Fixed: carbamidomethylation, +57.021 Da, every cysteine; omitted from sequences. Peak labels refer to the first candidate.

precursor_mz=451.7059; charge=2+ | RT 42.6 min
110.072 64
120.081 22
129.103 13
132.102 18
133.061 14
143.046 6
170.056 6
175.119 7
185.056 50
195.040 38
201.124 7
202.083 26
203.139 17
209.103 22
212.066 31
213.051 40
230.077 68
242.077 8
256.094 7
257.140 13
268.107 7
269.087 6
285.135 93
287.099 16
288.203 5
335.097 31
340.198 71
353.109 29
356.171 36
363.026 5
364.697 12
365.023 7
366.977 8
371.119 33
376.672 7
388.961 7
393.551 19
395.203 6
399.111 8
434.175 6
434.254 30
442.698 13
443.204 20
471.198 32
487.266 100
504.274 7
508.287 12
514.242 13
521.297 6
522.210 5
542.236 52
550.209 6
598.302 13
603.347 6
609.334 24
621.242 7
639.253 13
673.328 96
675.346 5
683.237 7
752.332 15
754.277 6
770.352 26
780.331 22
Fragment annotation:
y4 487.266
y6 673.328
FH internal 285.135
y3 340.198
b2 230.077
imm H 110.072
b2-NH3 213.051
FHA internal 356.171
GEFH internal 471.198
b2-H2O 212.066
y7-NH3 770.352
a2 202.083
imm F 120.081
HA internal 209.103
y1 132.102
y2 203.139
b3 287.099
p-H2O++ 442.698
y5-H2O 598.302
FH-CO internal 257.140
b4-NH3 399.111
b6-NH3 683.237
b7-NH3 754.277
b3-H2O 269.087
Likeliest peptide: DNGEFHAL
Certainty: 0.99
Alternatives: nothing close
Mods: none
Calculated mass: 901.3930 Da
Error: +4.7 ppm
Backbone bonds with an ion: 6 of 7
Source protein: Apoptosis-inducing factor 3 (AIFM3, Q96NN9)
Taxon: Homo sapiens
Precursor neutral mass: 901.397 Da

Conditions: The sample was taken from Homo sapiens. Tandem mass spectra were obtained by HCD.